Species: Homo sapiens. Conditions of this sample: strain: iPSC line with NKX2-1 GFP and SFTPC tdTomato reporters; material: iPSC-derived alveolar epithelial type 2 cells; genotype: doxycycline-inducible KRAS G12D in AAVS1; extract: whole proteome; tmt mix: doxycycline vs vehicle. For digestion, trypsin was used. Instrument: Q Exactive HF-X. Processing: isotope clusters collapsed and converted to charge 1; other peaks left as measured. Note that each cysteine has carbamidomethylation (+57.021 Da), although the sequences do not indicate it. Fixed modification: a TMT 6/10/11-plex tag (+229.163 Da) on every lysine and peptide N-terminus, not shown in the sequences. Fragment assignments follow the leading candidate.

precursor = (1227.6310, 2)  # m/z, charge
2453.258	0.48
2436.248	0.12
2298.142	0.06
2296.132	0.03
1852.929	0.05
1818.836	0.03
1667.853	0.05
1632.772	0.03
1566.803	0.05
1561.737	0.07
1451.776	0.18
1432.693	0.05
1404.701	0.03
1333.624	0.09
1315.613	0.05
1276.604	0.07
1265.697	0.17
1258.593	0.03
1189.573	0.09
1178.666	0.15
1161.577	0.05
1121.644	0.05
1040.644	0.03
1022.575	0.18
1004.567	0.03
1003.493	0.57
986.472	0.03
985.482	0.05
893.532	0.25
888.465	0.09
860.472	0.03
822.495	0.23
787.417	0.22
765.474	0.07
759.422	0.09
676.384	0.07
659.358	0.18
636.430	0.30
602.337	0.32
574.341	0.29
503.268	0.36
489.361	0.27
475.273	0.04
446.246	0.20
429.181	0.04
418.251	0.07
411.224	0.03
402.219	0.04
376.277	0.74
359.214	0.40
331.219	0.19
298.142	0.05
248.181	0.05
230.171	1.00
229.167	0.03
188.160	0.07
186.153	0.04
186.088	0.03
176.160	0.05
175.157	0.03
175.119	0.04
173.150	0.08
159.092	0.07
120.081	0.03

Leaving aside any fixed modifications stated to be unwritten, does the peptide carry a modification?
None to report.

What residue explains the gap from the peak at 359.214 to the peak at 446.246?
Measured gap 87.032 versus residue mass 87.032: a match to serine (S).

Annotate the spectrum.
imm. F: 120.081
imm. W: 159.092
internal-GQ: 186.088
tag ion: 230.171
a1: 331.219
b1: 359.214
y1: 376.277
a2: 418.251
b2: 446.246
a3: 475.273
y2: 489.361
b3: 503.268
a4: 574.341
b4: 602.337
y3: 636.430
b5: 659.358
a6: 759.422
y4: 765.474
b6: 787.417
y5: 822.495
a7: 860.472
b7: 888.465
y6: 893.532
b8-H2O: 985.482
b8-NH3: 986.472
b8: 1003.493
y7-H2O: 1004.567
y7: 1022.575
y8: 1121.644
a9: 1161.577
y9: 1178.666
b9: 1189.573
b10-H2O: 1258.593
y10: 1265.697
b10: 1276.604
b11-H2O: 1315.613
b11: 1333.624
a12: 1404.701
b12: 1432.693
y11: 1451.776
b13: 1561.737
y12: 1566.803
b14: 1632.772
y13: 1667.853
b16: 1818.836
y15: 1852.929

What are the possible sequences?
ESGVGQTDWSGVEAGEFLK
Match confidence: secure

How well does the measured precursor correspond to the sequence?
The expected m/z is 1227.6313, making the error -0.2 ppm.

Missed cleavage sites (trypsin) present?
Zero.

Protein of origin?
182 kDa tankyrase-1-binding protein (TNKS1BP1, Q9C0C2), residues 1252 to 1270.

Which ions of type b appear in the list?
b1, b2, b3, b4, b5, b6, b7, b8, b9, b10, b11, b12, b13, b14 and b16.